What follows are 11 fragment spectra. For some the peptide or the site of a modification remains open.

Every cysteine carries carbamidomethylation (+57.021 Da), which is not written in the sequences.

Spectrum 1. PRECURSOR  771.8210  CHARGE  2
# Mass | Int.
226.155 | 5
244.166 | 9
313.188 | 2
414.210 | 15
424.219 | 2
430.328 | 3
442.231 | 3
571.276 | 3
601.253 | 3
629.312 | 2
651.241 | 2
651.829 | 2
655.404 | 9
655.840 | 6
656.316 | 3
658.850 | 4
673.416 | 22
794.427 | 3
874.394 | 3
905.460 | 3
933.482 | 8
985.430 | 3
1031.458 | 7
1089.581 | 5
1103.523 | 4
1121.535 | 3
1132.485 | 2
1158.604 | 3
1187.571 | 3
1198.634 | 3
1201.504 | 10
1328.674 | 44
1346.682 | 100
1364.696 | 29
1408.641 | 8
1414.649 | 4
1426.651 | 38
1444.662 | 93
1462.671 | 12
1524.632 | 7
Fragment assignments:
| m/z | ion |
|---|---|
| 226.155 | y2-H2O |
| 244.166 | y2 |
| 313.188 | y3-H3PO4 |
| 414.210 | b4-H3PO4 |
| 442.231 | y4-H3PO4 |
| 571.276 | y5-H3PO4 |
| 601.253 | b10-H3PO4 2+ |
| 651.241 | y5-H2O |
| 874.394 | b7 |
| 905.460 | b8-H3PO4 |
| 933.482 | y8-H3PO4 |
| 985.430 | b8-H2O |
| 1031.458 | y8 |
| 1132.485 | b9 |
| 1201.504 | b10-H3PO4 |
Peptide candidates: {"RTSS[Phospho]PHKEES[Phospho]PK": 0.70, "RT[Phospho]SSPHKEES[Phospho]PK": 0.10, "RTS[Phospho]SPHKEES[Phospho]PK": 0.10}
Species: Homo sapiens

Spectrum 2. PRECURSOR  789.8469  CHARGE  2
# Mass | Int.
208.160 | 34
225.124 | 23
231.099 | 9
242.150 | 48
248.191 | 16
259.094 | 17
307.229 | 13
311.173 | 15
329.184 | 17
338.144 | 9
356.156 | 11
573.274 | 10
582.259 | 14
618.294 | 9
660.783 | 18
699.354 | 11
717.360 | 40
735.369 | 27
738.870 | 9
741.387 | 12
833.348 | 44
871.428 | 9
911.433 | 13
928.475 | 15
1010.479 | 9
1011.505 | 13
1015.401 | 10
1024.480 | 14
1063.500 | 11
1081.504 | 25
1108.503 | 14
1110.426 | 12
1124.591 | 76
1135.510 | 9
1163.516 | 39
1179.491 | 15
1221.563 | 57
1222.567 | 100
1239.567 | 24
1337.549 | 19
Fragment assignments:
| m/z | ion |
|---|---|
| 225.124 | b2-NH3 |
| 242.150 | b2 |
| 311.173 | b3-H2O |
| 329.184 | b3 |
| 735.369 | y7-H3PO4 |
| 833.348 | y7 |
| 1024.480 | y10-H3PO4 |
| 1081.504 | y11-H3PO4 |
| 1179.491 | y11 |
| 1239.567 | y13-H3PO4 |
| 1337.549 | y13 |
Peptide candidates: {"LQSAGSAMPTSSS[Phospho]FK": 0.35, "LQSAGSAMPTSS[Phospho]SFK": 0.25, "LQSAGSAMPTS[Phospho]SSFK": 0.20, "LQSAGSAMPT[Phospho]SSSFK": 0.10}
Species: Homo sapiens

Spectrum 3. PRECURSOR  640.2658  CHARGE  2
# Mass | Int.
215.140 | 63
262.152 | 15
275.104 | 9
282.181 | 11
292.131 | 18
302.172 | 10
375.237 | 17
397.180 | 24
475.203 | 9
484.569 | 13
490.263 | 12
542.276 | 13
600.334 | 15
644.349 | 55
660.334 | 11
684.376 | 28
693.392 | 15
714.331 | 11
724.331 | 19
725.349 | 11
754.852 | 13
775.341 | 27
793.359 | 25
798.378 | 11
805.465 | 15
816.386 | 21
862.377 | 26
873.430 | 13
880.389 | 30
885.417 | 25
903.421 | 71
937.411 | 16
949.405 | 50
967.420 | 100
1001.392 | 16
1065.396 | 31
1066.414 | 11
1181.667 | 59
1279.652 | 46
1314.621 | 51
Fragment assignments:
| m/z | ion |
|---|---|
| 215.140 | b2 |
| 262.152 | y2 |
| 302.172 | b3 |
| 375.237 | y3 |
| 397.180 | y7-H3PO4 2+ |
| 490.263 | y4 |
| 660.334 | y6-CH4SO |
| 724.331 | y6 |
| 793.359 | y7-H3PO4 |
| 880.389 | y8-H3PO4 |
| 967.420 | y9-H3PO4 |
| 1001.392 | y9-CH4SO |
| 1065.396 | y9 |
Peptide candidates: {"TLSSS[Phospho]SM[Oxidation]DLSR": 0.95}
PTMs: phosphorylation on S5 and oxidation on M7
Chemical formula: C46H83N14O24PS
Error: +0.6 ppm
Species: Homo sapiens

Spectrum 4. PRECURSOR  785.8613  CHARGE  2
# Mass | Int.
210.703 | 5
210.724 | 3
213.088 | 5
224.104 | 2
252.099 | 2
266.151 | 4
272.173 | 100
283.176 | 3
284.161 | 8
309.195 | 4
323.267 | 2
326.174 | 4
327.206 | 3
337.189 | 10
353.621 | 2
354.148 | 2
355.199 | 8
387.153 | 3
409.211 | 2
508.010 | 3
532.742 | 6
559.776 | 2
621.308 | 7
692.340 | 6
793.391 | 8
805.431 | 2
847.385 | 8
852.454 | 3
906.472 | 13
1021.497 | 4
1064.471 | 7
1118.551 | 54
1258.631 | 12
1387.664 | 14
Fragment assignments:
| m/z | ion |
|---|---|
| 213.088 | PD internal |
| 272.173 | y2 |
| 284.161 | b3-H3PO4 |
| 326.174 | PDL internal |
| 354.148 | a3 |
| 355.199 | b4-H3PO4 |
| 559.776 | y10 2+ |
| 621.308 | y5 |
| 692.340 | y6 |
| 793.391 | y7 |
| 852.454 | b9-H3PO4 |
| 906.472 | y8 |
| 1021.497 | y9 |
| 1118.551 | y10 |
Peptide candidates: {"LS[Phospho]TAPDLTAFSDPR": 0.60, "LST[Phospho]APDLTAFSDPR": 0.35}
Species: Homo sapiens

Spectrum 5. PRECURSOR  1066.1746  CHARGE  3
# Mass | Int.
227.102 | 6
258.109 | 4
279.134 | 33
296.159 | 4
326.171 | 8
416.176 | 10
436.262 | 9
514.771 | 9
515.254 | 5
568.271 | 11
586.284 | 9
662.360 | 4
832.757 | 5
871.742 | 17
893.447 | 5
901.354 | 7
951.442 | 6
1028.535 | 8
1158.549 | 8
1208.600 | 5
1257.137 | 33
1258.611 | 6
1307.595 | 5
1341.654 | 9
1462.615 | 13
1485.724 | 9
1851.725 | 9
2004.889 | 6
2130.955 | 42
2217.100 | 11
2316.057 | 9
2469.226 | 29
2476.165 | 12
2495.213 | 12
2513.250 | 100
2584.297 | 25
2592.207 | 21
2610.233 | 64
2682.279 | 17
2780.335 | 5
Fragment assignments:
| m/z | ion |
|---|---|
| 258.109 | QE internal |
| 296.159 | PPT internal |
| 416.176 | b4 |
| 514.771 | y9 2+ |
| 515.254 | b5 |
| 568.271 | b6-H2O |
| 586.284 | b6 |
| 1028.535 | y9 |
| 1158.549 | y21 2+ |
| 1208.600 | y23-H3PO4 2+ |
| 1257.137 | y24-H3PO4 2+ |
| 1341.654 | y25 2+ |
| 2004.889 | y18 |
| 2316.057 | y21 |
| 2513.250 | y24-H3PO4 |
| 2584.297 | y25-H3PO4 |
| 2682.279 | y25 |
Peptide candidates: {"GTQEVAPPTPLTPTSHTANTS[Phospho]PRPVSGMER": 0.30, "GTQEVAPPTPLTPTS[Phospho]HTANTSPRPVSGMER": 0.10, "GTQEVAPPTPLT[Phospho]PTSHTANTSPRPVSGMER": 0.10, "GTQEVAPPTPLTPT[Phospho]SHTANTSPRPVSGMER": 0.05}

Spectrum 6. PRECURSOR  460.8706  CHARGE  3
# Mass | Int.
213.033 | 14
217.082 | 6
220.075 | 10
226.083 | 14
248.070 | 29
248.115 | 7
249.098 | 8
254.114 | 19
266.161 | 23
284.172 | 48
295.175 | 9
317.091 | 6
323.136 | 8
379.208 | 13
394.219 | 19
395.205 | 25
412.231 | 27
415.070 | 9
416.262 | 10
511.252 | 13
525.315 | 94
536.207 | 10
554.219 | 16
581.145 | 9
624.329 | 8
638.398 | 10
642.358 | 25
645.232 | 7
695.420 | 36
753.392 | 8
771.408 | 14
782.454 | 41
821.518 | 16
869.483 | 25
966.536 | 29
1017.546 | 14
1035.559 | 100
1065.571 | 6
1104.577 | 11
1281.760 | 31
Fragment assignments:
| m/z | ion |
|---|---|
| 220.075 | a2 |
| 248.070 | b2 |
| 266.161 | y2-H2O |
| 284.172 | y2 |
| 317.091 | b3-H3PO4 |
| 379.208 | IQH internal |
| 394.219 | y3-H2O |
| 395.205 | y3-NH3 |
| 412.231 | y3 |
| 415.070 | b3 |
| 525.315 | y4 |
| 581.145 | b5-H2O |
| 638.398 | y5 |
| 645.232 | b7-H3PO4 |
| 695.420 | y6 |
| 782.454 | y7 |
| 869.483 | y8 |
| 966.536 | y9 |
| 1035.559 | y10-H3PO4 |
Peptide candidates: {"SCS[Phospho]PSSGIIQHK": 0.95}
PTMs: phosphorylation on S3
Chemical formula: C53H90N17O22PS
Error: -0.4 ppm
Species: Homo sapiens

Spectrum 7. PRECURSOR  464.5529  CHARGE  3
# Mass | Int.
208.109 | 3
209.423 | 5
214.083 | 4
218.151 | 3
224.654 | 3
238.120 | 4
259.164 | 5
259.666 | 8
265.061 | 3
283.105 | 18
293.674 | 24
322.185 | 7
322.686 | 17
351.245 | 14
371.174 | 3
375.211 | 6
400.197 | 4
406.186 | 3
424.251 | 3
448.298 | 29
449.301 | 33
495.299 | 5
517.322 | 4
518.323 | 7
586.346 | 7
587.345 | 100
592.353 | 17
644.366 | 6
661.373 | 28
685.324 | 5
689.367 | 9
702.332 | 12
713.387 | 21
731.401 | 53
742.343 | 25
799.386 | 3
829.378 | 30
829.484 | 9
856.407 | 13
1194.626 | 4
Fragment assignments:
| m/z | ion |
|---|---|
| 218.151 | y2 |
| 400.197 | y7 2+ |
| 495.299 | b5-H3PO4 |
| 592.353 | b6-H3PO4 |
| 702.332 | y6 |
| 799.386 | y7 |
Peptide candidates: {"SKS[Phospho]PLPPEEEAK": 0.70, "S[Phospho]KSPLPPEEEAK": 0.20}
Species: Homo sapiens

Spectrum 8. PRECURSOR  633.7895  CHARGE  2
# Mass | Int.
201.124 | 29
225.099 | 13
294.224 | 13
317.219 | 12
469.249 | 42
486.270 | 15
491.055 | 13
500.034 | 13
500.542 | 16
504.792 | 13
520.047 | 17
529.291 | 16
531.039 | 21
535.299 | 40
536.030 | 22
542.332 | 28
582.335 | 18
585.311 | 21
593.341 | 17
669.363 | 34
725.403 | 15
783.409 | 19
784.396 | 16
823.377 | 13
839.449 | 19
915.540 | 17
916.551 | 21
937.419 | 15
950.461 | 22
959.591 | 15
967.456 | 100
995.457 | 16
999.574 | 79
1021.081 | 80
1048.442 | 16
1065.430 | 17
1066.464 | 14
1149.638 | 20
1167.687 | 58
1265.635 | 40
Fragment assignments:
| m/z | ion |
|---|---|
| 201.124 | b2 |
| 317.219 | y3 |
| 542.332 | y5 |
| 725.403 | y8-H3PO4 |
| 823.377 | y8 |
| 839.449 | y9-H3PO4 |
| 937.419 | y9 |
| 1048.442 | y10-H2O |
| 1066.464 | y10 |
Peptide candidates: {"VTENGGS[Phospho]PQGIK": 0.90}
PTMs: phosphorylation on S7
Chemical formula: C49H84N15O22P
Error: -0.7 ppm
Species: Homo sapiens

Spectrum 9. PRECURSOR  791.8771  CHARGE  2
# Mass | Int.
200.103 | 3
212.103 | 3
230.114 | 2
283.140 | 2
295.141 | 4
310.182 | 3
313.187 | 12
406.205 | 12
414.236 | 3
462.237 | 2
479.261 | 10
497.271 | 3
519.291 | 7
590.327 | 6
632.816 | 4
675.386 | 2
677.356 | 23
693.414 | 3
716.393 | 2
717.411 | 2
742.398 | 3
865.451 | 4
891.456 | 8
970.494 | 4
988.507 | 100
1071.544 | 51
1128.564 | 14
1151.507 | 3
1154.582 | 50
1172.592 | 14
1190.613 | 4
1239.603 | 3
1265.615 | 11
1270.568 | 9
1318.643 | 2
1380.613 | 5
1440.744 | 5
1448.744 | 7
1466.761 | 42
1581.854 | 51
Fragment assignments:
| m/z | ion |
|---|---|
| 200.103 | AQ internal |
| 212.103 | QT-H2O internal |
| 230.114 | QT internal |
| 313.187 | b3 |
| 406.205 | y4 |
| 414.236 | b4 |
| 497.271 | b5-H3PO4 |
| 519.291 | y5 |
| 590.327 | y6 |
| 677.356 | y7 |
| 891.456 | y9 |
| 970.494 | y10-H2O |
| 988.507 | y10 |
| 1071.544 | y11-H3PO4 |
| 1151.507 | y11-H2O |
| 1172.592 | y12-H3PO4 |
| 1270.568 | y12 |
| 1380.613 | y13-H2O |
Peptide candidates: {"LAQTT[Phospho]PVDSALGSSR": 0.99}
PTMs: phosphorylation on T5
Chemical formula: C62H108N19O27P
Error: -0.2 ppm
Species: Homo sapiens

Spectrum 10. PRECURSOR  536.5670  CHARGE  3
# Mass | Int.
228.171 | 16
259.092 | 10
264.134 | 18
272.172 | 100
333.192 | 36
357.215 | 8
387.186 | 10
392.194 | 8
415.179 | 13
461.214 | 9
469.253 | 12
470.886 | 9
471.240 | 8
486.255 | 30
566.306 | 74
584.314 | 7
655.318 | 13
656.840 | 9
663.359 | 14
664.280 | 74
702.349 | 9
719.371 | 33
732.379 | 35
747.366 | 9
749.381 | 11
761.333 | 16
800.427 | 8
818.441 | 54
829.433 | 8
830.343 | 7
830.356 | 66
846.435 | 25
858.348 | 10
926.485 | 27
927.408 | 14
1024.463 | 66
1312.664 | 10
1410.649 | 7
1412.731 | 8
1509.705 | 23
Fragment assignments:
| m/z | ion |
|---|---|
| 228.171 | b2 |
| 259.092 | EE internal |
| 272.172 | y2 |
| 357.215 | b3 |
| 387.186 | KEE internal |
| 415.179 | b7-H2O 2+ |
| 469.253 | y4-H3PO4 |
| 486.255 | b4 |
| 566.306 | y5-H3PO4 |
| 663.359 | y6-H3PO4 |
| 664.280 | y5 |
| 749.381 | b7-H3PO4 |
| 761.333 | y6 |
| 830.356 | y7-H3PO4 |
| 846.435 | b8-H3PO4 |
| 927.408 | y8-H3PO4 |
| 1024.463 | y9-H3PO4 |
| 1410.649 | y12-H3PO4 |
Peptide candidates: {"VKEEPPS[Phospho]PPQS[Phospho]PR": 0.99}
PTMs: phosphorylation on S7 and phosphorylation on S11
Chemical formula: C63H104N18O27P2
Error: -0.1 ppm
Species: Homo sapiens

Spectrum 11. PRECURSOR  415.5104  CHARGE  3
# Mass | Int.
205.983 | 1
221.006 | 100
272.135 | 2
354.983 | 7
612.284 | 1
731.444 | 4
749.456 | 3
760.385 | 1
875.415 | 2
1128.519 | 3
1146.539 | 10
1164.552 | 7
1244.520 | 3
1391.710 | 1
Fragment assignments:
| m/z | ion |
|---|---|
| 272.135 | b2 |
| 612.284 | b5-H3PO4 |
| 760.385 | y6-H3PO4 |
| 875.415 | y7-H3PO4 |
| 1244.520 | precursor |
Peptide candidates: {"RDDRS[Phospho]WSSR": 0.40, "RDDRSWSS[Phospho]R": 0.25, "RDDRSWS[Phospho]SR": 0.25}
Species: Homo sapiens

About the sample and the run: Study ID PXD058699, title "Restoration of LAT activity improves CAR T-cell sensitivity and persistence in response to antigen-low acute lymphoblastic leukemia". Taxonomy: Homo sapiens. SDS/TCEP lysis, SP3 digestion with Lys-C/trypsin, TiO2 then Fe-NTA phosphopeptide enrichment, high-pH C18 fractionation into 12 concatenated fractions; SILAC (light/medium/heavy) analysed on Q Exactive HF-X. Cleaved with trypsin. Spectrometer: Q Exactive HF-X. The software merged each recognised isotope cluster into one peak at charge 1.